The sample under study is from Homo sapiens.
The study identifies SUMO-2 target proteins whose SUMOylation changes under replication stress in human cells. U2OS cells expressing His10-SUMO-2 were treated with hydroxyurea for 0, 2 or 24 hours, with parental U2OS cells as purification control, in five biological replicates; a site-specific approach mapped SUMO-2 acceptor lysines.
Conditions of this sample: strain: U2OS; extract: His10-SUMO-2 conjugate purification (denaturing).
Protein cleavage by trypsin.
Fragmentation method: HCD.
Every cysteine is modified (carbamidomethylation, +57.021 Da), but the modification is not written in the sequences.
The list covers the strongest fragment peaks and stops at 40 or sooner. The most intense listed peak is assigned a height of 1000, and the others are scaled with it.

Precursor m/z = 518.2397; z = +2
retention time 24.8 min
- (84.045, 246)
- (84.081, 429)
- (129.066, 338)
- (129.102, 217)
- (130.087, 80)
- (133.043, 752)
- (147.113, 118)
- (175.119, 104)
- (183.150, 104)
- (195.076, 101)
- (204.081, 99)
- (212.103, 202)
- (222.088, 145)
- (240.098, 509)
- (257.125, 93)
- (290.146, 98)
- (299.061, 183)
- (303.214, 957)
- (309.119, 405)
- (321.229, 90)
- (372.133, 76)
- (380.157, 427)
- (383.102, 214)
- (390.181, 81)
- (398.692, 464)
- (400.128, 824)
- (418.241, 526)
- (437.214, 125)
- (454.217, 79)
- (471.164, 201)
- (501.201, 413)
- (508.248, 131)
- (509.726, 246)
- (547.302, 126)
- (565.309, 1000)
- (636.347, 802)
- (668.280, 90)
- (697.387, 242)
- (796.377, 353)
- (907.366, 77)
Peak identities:
84.045 a1
84.081 Imm-K-NH3
129.102 y1-H2O
130.087 y1-NH3
133.043 Imm-C(cam)
147.113 y1
212.103 a2
222.088 b2-H2O
240.098 b2
303.214 y2
372.133 a3
383.102 b3-NH3
390.181 y6-NH3 2+
398.692 y6 2+
400.128 b3
418.241 y3
471.164 b4
509.726 parent-NH3 2+
547.302 y4-H2O
565.309 y4
636.347 y5
796.377 y6
First choice: [Gln->pyro-Glu]-QQCAFDRK
Estimated confidence: 99%
Modifications: cyclisation to pyroglutamate on the N-terminus | Elemental formula: C43H66N14O14S | Mass error: +4.3 ppm | Matched intensity: 73% | Cleavages seen: 6 of 7 | Residues whose order the peaks leave open: Q1-Q2